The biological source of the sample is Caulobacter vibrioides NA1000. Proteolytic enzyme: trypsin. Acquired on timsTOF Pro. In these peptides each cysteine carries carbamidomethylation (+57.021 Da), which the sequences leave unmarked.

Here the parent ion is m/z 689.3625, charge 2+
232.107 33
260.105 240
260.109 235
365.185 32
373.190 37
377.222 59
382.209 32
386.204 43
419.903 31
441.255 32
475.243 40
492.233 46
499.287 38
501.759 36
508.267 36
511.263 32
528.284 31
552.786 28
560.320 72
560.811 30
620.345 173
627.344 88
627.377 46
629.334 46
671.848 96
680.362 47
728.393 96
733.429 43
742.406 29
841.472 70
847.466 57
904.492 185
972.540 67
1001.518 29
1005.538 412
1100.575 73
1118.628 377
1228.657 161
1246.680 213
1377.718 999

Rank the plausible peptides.
MQITGNLKDVMK (confidence 99%)

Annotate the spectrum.
260.105  b2
373.190  b3
377.222  y3
386.204  internal-ITGN
620.345  y5
680.362  prec-H2O^2
733.429  y6
847.466  y7
904.492  y8
1001.518  b9
1005.538  y9
1100.575  b10
1118.628  y10
1246.680  y11
1377.718  prec